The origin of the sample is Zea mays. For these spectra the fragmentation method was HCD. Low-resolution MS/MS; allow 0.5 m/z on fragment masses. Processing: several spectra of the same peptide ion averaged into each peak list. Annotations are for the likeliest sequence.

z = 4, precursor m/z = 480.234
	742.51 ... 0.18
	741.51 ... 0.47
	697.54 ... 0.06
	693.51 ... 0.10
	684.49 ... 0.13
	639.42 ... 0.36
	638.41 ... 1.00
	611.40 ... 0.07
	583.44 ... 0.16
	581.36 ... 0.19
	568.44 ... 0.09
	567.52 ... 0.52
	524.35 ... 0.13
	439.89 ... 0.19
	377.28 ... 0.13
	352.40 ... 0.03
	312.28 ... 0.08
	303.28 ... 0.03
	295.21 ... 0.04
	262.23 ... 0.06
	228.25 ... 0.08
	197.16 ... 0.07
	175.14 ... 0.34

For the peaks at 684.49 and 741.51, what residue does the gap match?
With a residue mass of 57.02, glycine (G) matches the gap of 57.02.

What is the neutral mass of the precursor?
Computed: 1916.907 Da. Method: (m/z − 1.00728) × 4.

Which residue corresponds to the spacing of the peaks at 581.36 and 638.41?
The step is 57.05; glycine (G) has residue mass 57.02 and matches it.

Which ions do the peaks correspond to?
175.14	y1
295.21	y2-NH3
303.28	b2-NH3
312.28	y2
377.28	b3
439.89	y8(2+)
524.35	b4
567.52	y11(2+)
581.36	b5
583.44	y5
638.41	b6
639.42	b6 iso1
684.49	y6
741.51	y7
742.51	y7 iso1

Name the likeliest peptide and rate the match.
1. RYGFGGM(ox)PASHGTSLAHR [99%]

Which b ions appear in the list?
b3, b4, b5 and b6.